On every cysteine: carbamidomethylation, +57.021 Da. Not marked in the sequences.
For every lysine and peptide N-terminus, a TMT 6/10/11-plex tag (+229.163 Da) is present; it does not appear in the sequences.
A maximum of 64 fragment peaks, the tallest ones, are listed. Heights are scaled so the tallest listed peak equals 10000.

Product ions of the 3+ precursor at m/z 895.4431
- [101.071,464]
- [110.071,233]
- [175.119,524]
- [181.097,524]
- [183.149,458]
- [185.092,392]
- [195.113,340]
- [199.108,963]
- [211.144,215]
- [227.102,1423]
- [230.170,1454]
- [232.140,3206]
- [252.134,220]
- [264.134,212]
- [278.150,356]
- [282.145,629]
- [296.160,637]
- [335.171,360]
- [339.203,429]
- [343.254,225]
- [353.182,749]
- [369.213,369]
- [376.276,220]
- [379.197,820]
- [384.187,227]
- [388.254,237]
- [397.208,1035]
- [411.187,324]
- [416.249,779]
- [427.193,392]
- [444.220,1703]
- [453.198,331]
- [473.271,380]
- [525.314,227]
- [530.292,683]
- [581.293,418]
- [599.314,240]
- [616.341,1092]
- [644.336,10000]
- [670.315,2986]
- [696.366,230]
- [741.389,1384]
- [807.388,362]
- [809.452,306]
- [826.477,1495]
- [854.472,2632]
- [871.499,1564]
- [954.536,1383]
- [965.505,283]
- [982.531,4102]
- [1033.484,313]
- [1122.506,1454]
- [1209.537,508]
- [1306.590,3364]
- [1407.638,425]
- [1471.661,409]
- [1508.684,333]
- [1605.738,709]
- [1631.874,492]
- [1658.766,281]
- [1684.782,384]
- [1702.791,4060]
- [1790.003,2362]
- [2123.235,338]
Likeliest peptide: WGGNPLQPPTTPSPEPEPEPDGR (99%)
Formula: C116[13C]4H179N30[15N]O39
Error: -0.2 ppm
Intensity explained: 84%
Cleavages seen: 17 of 22
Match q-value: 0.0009
Protein's organism: Homo sapiens
Precursor neutral mass: 2683.307 Da
Order not shown by the fragments: P14-E17, P18-E19, P20-D21
Peak labels:
644.34: b4
982.53: b7
1702.79: y16
1306.59: y12
232.14: y2
670.32: y6
854.47: b6
444.22: y4
826.48: a6
230.17: tag ion
1122.51: y10
227.10: internal-PE
741.39: b5
954.54: a7
616.34: a4
397.21: internal-PPTT
199.11: internal-PT
416.25: b1
1605.74: y15
530.29: b3
296.16: internal-PPT
282.15: internal-PSP
175.12: y1
181.10: internal-PT-H2O
1209.54: y11
101.07: immonium Q
183.15: internal-PL-CO
339.20: internal-PLQ
1407.64: y13
581.29: internal-PPTTPS
185.09: internal-PS
427.19: y4-NH3
1684.78: y16-H2O
473.27: b2
278.15: internal-PPT-H2O
195.11: internal-PP
1508.68: y14
453.20: internal-PEPE
411.19: internal-PSPE
965.51: b7-NH3
388.25: a1
211.14: internal-PL
264.13: internal-PSP-H2O

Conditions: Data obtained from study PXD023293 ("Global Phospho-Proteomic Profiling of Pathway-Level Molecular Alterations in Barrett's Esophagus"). The sample was prepared from Homo sapiens. Sample details: material: esophageal biopsy; multiplexed: Barrett's esophagus, paired adjacent normal and non-Barrett's control biopsies. Protein cleavage by trypsin. For these measurements the instrument was Q Exactive HF-X. Where isotope peaks gave a fragment's charge, it was converted to its singly charged m/z.